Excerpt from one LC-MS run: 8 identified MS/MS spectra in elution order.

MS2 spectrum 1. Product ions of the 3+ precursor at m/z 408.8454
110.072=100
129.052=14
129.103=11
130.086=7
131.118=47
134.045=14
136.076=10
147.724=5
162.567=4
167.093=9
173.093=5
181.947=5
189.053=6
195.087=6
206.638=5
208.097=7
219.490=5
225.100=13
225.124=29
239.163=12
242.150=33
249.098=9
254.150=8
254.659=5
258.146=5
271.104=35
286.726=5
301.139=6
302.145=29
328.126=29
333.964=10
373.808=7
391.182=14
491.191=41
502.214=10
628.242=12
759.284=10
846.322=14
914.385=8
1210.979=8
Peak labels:
134.045: y1+ +D
271.104: y2+ +H
328.126: y3+ +G
491.191: y4+ +Y
628.242: y5+ +H
759.284: y6+ +M
846.322: y7+ +S
242.150: b2+ +LQ
225.124: b2-NH3+
167.093: int GH-CO
195.087: int GH
225.100: int HS
110.072: imm. H
136.076: imm. Y
Candidate peptides:
* LQHSMHYGHD, 0.99
Elemental formula: C52H73N17O16S | Bond coverage: 8 of 9

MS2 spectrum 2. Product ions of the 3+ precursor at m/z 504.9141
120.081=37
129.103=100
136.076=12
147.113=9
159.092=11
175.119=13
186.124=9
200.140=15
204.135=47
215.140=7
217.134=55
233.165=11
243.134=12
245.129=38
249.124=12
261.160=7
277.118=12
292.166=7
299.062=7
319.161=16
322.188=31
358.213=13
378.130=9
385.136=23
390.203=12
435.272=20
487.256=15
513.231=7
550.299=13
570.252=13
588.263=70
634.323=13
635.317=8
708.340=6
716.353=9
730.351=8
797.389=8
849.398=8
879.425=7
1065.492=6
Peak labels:
147.113: y1+ +K
204.135: y2+ +G
319.161: y3+ +D
588.263: y6+ +PGD
716.353: y7+ +K
879.425: y8+ +Y
708.340: y12++
245.129: b2+ +PF
358.213: b3+ +L
487.256: b4+ +E
634.323: b5+ +F
797.389: b6+ +Y
129.103: y1-H2O+
186.124: y2-H2O+
570.252: y6-H2O+
217.134: a2+
215.140: int LE-CO
233.165: int FL-CO
243.134: int LE
249.124: int EF-CO
261.160: int FL
277.118: int EF
292.166: int YK
385.136: int PGDD
390.203: int FLE
120.081: imm. F
136.076: imm. Y
Candidate peptides:
* PFLEFYKPGDDGK, 0.90
Elemental formula: C72H101N15O21 | Bond coverage: 10 of 12

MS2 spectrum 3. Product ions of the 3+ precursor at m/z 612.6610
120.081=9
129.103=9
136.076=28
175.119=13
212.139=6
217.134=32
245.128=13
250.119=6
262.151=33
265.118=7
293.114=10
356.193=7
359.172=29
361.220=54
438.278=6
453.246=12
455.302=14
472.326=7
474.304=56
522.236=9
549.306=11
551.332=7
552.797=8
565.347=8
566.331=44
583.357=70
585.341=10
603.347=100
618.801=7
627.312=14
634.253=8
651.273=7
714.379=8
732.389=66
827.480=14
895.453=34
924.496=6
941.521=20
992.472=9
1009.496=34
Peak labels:
175.119: y1+ +R
262.151: y2+ +S
361.220: y3+ +V
474.304: y4+ +I
603.347: y5+ +E
732.389: y6+ +E
895.453: y7+ +Y
1009.496: y8+ +N
627.312: y10++ +PF
455.302: b4+
583.357: b5+ +Q
827.480: b7+ +PF
941.521: b8+ +N
552.797: b9++ +Y
245.128: y2-NH3+
585.341: y5-H2O+
714.379: y6-H2O+
992.472: y8-NH3+
618.801: y10-NH3++
565.347: b5-H2O+
566.331: b5-NH3+
924.496: b8-NH3+
265.118: int YE-CO
293.114: int YE
356.193: int NLQ
359.172: int PFN
453.246: int NLQP
522.236: int PFNY
651.273: int PFNYE
120.081: imm. F
136.076: imm. Y
Candidate peptides:
* KVNLQPFNYEEIVSR, 0.99
Elemental formula: C83H130N22O25 | Bond coverage: 10 of 14

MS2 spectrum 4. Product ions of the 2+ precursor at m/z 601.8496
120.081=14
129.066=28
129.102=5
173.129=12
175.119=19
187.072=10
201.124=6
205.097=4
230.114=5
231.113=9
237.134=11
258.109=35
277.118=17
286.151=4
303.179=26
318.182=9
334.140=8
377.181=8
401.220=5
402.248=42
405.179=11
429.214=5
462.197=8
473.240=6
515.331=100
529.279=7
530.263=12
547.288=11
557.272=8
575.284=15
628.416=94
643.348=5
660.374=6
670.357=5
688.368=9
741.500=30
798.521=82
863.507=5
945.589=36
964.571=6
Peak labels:
175.119: y1+ +R
303.179: y2+ +Q
402.248: y3+ +V
515.331: y4+ +L
628.416: y5+ +I
741.500: y6+ +L
798.521: y7+ +G
945.589: y8+ +F
129.066: b2+ +AG
258.109: b3+ +E
405.179: b4+ +F
462.197: b5+ +G
575.284: b6+ +L
688.368: b7+ +I
286.151: y2-NH3+
557.272: b6-H2O+
670.357: b7-H2O+
230.114: a3+
377.181: a4+
547.288: a6+
660.374: a7+
187.072: int GE
205.097: int FG
277.118: int EF
318.182: int FGL
334.140: int GEF
120.081: imm. F
Candidate peptides:
* AGEFGLILVQR, 0.99
Elemental formula: C55H91N15O15 | Bond coverage: 9 of 10

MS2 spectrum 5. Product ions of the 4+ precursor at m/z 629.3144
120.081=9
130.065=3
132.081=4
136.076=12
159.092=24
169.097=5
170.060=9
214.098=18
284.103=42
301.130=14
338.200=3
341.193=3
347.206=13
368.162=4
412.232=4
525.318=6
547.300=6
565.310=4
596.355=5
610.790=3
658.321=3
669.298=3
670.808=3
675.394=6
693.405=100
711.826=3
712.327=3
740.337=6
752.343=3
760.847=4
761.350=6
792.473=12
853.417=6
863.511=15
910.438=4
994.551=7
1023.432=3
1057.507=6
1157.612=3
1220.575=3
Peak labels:
341.193: y3+ +GHK
412.232: y4+ +A
525.318: y5+ +L
596.355: y6+ +A
693.405: y7+ +P
347.206: y7++
792.473: y8+ +V
863.511: y9+ +A
994.551: y10+ +M
1157.612: y11+ +Y
301.130: b2+ +WN
740.337: b6+
760.847: b13++
284.103: b2-NH3+
1023.432: b9-NH3+
670.808: b12-NH3++
752.343: b13-NH3++
169.097: int PA
368.162: int GFY
547.300: int PALAGH
669.298: int PADRDN
120.081: imm. F
136.076: imm. Y
159.092: imm. W
761.350: b13++ iso1
Candidate peptides:
* WNPADRDNAIGFYMAVPALAGHK, 0.99
Elemental formula: C114H168N32O31S | Bond coverage: 11 of 22

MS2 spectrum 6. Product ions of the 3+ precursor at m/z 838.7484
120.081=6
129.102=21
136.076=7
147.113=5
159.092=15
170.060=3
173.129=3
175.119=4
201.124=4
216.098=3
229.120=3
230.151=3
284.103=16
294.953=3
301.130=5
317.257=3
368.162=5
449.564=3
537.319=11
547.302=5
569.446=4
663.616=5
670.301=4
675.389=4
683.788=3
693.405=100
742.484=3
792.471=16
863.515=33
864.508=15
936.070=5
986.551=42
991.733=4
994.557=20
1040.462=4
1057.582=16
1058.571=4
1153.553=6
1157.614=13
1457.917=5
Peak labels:
147.113: y1+ +K
693.405: y7+
792.471: y8+ +V
863.515: y9+ +A
994.557: y10+ +M
1157.614: y11+ +Y
301.130: b2+ +WN
1040.462: b9+
1153.553: b10+ +I
129.102: y1-H2O+
284.103: b2-NH3+
670.301: b12-H2O++
368.162: int GFY
547.302: int PALAGH
120.081: imm. F
136.076: imm. Y
159.092: imm. W
Candidate peptides:
* WNPADRDNAIGFYMAVPALAGHK, 0.90
Elemental formula: C114H168N32O31S | Bond coverage: 9 of 22

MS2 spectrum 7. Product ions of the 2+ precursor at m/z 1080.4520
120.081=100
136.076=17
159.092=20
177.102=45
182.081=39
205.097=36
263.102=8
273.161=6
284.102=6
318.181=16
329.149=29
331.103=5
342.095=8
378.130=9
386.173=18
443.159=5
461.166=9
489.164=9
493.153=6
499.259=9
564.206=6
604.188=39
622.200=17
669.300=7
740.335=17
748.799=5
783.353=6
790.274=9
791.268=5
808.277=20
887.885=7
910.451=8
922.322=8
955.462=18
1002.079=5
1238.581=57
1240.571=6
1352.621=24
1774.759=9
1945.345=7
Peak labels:
182.081: y1+ +Y
329.149: y2+ +F
386.173: y3+ +G
499.259: y4+ +I
955.462: y8+
1238.581: y11+ +PAD
1352.621: y12+ +N
622.200: b5+
808.277: b6+ +W
922.322: b7+ +N
342.095: b3-H2O+
489.164: b4-H2O+
604.188: b5-H2O+
790.274: b6-H2O+
177.102: int GF-CO
205.097: int GF
263.102: int DF
318.181: int IGF
378.130: int DDF
564.206: int DFDW
669.300: int PADRDN
120.081: imm. F
136.076: imm. Y
159.092: imm. W
Candidate peptides:
* EDDFDWNPADRDNAIGFY, 0.90
Elemental formula: C96H126N24O34 | Bond coverage: 8 of 17

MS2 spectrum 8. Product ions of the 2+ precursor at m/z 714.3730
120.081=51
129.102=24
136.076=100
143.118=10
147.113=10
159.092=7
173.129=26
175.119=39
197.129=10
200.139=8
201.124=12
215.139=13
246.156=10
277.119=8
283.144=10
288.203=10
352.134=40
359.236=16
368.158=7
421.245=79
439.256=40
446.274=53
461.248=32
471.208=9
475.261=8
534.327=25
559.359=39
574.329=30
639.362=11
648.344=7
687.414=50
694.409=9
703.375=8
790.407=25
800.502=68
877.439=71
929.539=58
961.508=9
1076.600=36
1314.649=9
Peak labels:
175.119: y1+ +R
288.203: y2+ +L
359.236: y3+ +A
446.274: y4+ +S
559.359: y5+ +L
687.414: y6+ +Q
800.502: y7+ +L
929.539: y8+ +E
1076.600: y9+ +F
352.134: b3+ +MGY
173.129: int LS-CO
201.124: int LS
277.119: int FE
368.158: int GYF
120.081: imm. F
136.076: imm. Y
Candidate peptides:
* MGYFELQLSALR, 0.99
Elemental formula: C65H102N16O18S | Bond coverage: 9 of 11

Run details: The sample was obtained from Homo sapiens. These are HCD spectra.